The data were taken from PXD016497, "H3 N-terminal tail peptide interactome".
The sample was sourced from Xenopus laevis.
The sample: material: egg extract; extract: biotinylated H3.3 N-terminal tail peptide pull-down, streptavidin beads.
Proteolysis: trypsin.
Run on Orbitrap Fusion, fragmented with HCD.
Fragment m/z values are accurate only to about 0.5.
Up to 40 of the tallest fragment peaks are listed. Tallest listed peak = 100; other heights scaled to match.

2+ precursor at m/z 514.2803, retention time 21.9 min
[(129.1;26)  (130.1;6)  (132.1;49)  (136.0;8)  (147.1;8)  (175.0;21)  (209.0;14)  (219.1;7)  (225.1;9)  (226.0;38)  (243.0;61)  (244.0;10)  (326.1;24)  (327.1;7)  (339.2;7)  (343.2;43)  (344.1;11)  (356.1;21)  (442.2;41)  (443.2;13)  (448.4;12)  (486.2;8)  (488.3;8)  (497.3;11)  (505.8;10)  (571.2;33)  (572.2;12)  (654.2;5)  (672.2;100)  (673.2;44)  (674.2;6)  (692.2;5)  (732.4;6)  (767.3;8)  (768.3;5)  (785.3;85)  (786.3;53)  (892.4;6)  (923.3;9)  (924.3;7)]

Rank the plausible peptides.
NQLTEVPAR
Match probability: 99%

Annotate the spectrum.
  672.2 y6
  785.3 y7
  243.0 b2
  786.3 y7 isotope
  673.2 y6 isotope
  343.2 y3
  442.2 y4
  226.0 b2-NH3
  571.2 y5
  326.1 y3-NH3
  356.1 b3
  175.0 y1
  443.2 y4 isotope
  572.2 y5 isotope
  448.4 y8-H2O^2
  225.1 b2-H2O
  767.3 y7-H2O
  339.2 b3-NH3
  654.2 y6-H2O

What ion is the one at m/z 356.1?
The peak at m/z 356.1 is b3: the first 3 residues (NQL), charge 1+.

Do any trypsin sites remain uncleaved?
No missed cleavages.

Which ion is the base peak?
m/z 672.2 is assigned as y6, that is, the last 6 residues (TEVPAR), charge 1+.